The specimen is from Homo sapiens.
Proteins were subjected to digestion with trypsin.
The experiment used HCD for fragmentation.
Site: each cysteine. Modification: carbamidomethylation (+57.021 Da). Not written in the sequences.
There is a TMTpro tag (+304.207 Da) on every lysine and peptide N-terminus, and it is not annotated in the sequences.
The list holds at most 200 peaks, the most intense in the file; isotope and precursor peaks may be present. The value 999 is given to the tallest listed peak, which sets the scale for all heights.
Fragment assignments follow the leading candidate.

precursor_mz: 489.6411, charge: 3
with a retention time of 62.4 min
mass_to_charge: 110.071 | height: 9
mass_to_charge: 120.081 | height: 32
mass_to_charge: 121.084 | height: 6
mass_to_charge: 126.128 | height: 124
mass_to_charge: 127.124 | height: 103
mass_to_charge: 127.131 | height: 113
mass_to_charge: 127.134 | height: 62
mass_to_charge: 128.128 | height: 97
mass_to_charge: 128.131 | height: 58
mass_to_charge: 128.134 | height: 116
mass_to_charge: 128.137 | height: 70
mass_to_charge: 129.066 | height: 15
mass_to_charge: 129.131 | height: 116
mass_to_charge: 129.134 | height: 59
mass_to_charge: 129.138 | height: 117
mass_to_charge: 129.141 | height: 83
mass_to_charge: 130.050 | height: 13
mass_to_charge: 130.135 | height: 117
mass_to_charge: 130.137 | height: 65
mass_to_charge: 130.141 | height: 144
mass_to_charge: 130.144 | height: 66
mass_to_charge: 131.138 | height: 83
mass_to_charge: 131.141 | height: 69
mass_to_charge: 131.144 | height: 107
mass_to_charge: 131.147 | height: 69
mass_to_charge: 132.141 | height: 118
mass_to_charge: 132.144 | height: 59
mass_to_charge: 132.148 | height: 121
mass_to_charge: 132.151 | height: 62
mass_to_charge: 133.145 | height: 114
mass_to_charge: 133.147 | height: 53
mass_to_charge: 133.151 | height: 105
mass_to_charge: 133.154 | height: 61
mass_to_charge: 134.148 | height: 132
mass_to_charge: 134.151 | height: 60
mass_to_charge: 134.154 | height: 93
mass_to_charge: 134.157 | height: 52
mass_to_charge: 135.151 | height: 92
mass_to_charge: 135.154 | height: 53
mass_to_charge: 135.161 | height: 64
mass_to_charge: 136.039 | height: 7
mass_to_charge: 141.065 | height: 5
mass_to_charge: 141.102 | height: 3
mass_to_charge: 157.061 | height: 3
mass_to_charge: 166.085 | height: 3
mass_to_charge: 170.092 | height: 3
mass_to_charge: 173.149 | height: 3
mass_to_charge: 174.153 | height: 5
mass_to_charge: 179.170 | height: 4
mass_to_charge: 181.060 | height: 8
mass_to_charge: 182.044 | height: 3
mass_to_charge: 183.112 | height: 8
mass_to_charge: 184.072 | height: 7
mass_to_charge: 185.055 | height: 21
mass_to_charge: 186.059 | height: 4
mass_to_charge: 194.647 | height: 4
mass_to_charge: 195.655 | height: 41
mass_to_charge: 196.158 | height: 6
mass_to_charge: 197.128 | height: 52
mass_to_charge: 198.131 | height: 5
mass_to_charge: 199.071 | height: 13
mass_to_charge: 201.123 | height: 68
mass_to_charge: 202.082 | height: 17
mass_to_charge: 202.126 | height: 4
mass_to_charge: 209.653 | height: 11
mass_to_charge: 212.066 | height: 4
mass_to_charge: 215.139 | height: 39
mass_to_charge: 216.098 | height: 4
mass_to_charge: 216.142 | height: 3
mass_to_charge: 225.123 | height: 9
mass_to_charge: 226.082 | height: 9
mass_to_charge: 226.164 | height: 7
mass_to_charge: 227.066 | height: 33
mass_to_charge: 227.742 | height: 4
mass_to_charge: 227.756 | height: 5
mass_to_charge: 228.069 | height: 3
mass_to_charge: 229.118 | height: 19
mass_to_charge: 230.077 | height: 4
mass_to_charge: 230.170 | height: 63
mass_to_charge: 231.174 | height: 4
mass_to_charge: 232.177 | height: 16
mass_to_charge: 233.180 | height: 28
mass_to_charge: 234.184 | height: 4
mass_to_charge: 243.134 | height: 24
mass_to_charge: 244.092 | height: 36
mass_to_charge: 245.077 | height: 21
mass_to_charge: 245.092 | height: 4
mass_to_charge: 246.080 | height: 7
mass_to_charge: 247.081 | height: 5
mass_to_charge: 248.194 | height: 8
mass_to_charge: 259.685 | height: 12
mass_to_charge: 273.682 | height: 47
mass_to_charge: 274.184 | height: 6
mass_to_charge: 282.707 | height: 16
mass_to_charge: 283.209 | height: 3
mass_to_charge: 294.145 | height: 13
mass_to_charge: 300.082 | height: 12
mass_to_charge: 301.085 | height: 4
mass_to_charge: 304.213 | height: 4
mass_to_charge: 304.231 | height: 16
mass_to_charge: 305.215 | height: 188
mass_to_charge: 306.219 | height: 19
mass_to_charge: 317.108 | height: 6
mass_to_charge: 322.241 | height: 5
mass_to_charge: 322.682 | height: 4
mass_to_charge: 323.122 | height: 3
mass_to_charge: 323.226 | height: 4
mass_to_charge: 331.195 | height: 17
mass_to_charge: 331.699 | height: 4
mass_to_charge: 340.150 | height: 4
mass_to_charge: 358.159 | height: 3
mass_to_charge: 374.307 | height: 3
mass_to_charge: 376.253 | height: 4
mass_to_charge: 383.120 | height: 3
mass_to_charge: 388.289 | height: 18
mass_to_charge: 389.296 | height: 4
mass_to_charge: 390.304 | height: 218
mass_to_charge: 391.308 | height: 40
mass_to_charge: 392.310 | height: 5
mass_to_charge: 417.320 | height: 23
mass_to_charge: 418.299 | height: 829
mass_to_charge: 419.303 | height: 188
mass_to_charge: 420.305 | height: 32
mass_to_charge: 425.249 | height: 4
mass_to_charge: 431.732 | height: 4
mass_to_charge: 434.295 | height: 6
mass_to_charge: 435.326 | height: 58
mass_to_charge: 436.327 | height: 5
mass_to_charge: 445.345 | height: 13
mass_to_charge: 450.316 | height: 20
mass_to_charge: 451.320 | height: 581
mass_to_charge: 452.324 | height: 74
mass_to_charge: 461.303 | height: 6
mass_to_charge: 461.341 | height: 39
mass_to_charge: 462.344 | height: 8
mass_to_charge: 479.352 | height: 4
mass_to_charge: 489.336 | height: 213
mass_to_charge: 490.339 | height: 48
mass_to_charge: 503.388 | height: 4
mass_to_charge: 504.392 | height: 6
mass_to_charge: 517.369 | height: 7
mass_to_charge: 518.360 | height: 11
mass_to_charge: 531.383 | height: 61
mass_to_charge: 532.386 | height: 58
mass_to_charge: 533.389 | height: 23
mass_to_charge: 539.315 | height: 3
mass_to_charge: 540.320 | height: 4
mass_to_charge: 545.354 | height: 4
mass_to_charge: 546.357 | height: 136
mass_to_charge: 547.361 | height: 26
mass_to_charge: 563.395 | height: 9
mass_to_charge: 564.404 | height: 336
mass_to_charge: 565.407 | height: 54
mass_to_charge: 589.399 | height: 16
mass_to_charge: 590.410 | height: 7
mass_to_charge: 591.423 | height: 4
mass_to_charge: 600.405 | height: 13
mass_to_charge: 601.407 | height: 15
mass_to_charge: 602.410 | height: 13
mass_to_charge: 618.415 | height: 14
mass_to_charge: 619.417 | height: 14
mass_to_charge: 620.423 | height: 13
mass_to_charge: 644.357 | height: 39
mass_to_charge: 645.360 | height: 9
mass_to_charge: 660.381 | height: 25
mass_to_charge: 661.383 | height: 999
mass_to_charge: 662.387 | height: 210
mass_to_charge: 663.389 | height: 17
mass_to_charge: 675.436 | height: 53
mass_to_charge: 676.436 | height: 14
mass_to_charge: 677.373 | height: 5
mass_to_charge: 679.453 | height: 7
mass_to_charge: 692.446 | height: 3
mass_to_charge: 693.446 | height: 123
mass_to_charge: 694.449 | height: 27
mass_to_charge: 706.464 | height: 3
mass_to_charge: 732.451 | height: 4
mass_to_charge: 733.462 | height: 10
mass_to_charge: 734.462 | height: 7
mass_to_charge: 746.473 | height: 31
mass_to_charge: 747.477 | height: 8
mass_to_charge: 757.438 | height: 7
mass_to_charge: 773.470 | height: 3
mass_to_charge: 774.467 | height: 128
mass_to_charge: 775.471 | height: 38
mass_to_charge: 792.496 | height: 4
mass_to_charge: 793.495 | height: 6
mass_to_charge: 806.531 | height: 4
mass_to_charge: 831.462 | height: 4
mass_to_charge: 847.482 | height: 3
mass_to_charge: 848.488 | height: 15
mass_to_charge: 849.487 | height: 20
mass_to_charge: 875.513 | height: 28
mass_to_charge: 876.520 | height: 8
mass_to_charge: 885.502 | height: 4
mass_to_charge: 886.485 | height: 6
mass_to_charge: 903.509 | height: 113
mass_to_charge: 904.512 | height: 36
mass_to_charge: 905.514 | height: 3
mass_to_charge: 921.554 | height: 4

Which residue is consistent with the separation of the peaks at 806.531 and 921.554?
The distance between the peaks is 115.023, which fits the residue mass of aspartate (D), 115.027.

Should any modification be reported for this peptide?
No, there is none to report.

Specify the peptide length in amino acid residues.
Peptide length = 7 residues.

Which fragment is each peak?
661.383 b3+, 418.299 b1+, 451.320 y1+, 564.404 y2+, 390.304 a1+, 662.387 b3+ iso1, 419.303 b1+ iso1, 305.215 intact tag, 130.141 reporter ion, 546.357 b2+, 134.148 reporter ion, 774.467 b4+, 126.128 reporter ion, 693.446 y3+, 132.148 reporter ion, 132.141 reporter ion, 130.135 reporter ion, 129.138 reporter ion, 128.134 reporter ion, 129.131 reporter ion, 133.145 reporter ion, 127.131 reporter ion, 903.509 b5+, 131.144 reporter ion, 133.151 reporter ion, 127.124 reporter ion, 128.128 reporter ion, 134.154 reporter ion, 135.151 reporter ion, 129.141 reporter ion, 131.138 reporter ion, 452.324 y1+ iso1, 128.137 reporter ion, 131.141 reporter ion, 131.147 reporter ion, 201.123 int DL-CO, 130.144 reporter ion, 130.137 reporter ion, 135.161 reporter ion, 132.151 reporter ion, 127.134 reporter ion, 133.154 reporter ion, 134.151 reporter ion, 129.134 reporter ion, 132.144 reporter ion, 128.131 reporter ion, 565.407 y2+ iso1, 675.436 y3-H2O+, 135.154 reporter ion, 133.147 reporter ion, 134.157 reporter ion, 391.308 a1+ iso1, 215.139 int LE-CO, 644.357 b3-NH3+, 775.471 b4+ iso1, 904.512 b5+ iso1, 244.092 int QD, 420.305 b1+ iso2, 746.473 a4+, 875.513 a5+, 694.449 y3+ iso1, 547.361 b2+ iso1, 243.134 int LE, 306.219 intact tag iso1, 229.118 int DL, 663.389 b3+ iso2, 282.707 y2++, 676.436 y3-H2O+ iso1, 518.360 a2+, 645.360 b3-NH3+ iso1, 225.123 int LE-H2O, 747.477 a4+ iso1, 876.520 a5+ iso1, 226.164 y1++, 757.438 b4-NH3+, 434.295 y1-NH3+, 886.485 b5-NH3+, 392.310 a1+ iso2, 921.554 y5+, 885.502 b5-H2O+, 202.126 int DL-CO iso1, 806.531 y4+, 340.150 int DLE-H2O, 216.098 int QD-CO, 216.142 int LE-CO iso1, 905.514 b5+ iso2, 283.209 y2++ iso1, 358.159 int DLE

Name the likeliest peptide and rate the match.
LQDLELK - probable, 95%